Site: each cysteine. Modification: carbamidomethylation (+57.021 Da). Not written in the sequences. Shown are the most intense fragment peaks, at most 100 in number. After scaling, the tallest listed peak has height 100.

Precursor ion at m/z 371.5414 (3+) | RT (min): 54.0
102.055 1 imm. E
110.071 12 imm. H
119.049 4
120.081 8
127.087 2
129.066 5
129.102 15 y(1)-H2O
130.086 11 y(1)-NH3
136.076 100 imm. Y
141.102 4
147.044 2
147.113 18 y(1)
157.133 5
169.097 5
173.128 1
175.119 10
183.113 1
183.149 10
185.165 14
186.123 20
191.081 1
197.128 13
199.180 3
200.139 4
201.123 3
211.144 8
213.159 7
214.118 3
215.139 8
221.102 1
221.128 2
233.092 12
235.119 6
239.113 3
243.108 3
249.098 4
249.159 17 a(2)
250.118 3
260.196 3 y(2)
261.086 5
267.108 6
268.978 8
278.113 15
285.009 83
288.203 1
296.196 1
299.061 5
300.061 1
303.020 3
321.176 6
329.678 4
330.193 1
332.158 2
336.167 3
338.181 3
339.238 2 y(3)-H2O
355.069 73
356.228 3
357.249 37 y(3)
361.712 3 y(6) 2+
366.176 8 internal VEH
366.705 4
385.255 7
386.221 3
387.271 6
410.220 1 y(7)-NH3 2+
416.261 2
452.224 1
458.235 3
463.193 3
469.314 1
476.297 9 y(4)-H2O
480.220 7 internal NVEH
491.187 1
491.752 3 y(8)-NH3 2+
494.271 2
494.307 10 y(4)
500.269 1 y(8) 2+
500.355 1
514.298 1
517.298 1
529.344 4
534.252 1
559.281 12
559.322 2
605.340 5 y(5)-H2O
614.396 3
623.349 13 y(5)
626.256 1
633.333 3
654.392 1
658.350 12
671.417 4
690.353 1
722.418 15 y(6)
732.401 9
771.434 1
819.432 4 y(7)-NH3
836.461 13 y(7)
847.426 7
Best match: LYNVEHPIK
ID confidence: toss-up
Alternative assignments: IYNVEHPIK, toss-up
Leucine and isoleucine cannot be told apart here.
Neutral mass: 1111.602 Da

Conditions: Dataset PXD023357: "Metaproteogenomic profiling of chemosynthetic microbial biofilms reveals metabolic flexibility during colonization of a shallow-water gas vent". Sample details: organism: microbial mat metagenome (Epsilon- and Gammaproteobacteria); material: filamentous microbial biofilm; setting: shallow-water marine gas vent, about 3 m depth; extract: total protein, Laemmli buffer and urea, in-gel trypsin digest; method: label-free nanoLC-MS/MS, C18, Q Exactive HF, data-dependent acquisition. Proteins were proteolysed with trypsin.